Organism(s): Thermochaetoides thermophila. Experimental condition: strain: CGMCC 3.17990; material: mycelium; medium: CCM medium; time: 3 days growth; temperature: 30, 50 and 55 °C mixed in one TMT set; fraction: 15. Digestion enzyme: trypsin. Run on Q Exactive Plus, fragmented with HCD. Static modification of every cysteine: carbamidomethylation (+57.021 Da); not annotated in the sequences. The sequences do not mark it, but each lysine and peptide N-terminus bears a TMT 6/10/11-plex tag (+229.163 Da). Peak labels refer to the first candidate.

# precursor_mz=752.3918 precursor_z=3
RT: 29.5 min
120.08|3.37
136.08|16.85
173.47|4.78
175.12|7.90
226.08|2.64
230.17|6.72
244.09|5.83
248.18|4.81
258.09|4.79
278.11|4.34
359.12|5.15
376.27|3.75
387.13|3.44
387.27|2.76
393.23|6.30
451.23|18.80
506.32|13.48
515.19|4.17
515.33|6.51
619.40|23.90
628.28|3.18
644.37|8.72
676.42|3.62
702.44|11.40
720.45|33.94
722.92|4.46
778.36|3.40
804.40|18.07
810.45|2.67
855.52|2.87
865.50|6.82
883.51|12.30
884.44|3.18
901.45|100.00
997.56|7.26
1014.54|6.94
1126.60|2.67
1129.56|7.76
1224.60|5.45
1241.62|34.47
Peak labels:
901.45 y7
1241.62 b8
720.45 b4
619.40 b3
451.23 y7 2+
804.40 y6
136.08 immonium Y
506.32 b2
883.51 b5
702.44 b4-H2O
644.37 y5
175.12 y1
1129.56 y9
997.56 b6
1014.54 y8
865.50 b5-H2O
230.17 intact tag
515.33 y4
393.23 b1
244.09 internal NE
1224.60 b8-NH3
359.12 internal NED
258.09 internal PC
278.11 internal YN
515.19 internal PCEQ
387.13 internal PCE
628.28 internal PCEQL
855.52 a5
387.27 y3
1126.60 b7
226.08 internal NE-H2O
Candidate peptides:
* YLLTYNEDIPCEQLVR: 0.99
Modifications: only the fixed ones
Formula: C98[13C]4H160N23[15N]O31S
Error: +1.3 ppm
Matched intensity: 92%
Bonds covered: 14 of 15
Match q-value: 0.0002
Precursor neutral mass: 2254.154 Da
Order taken from the database: L14-V15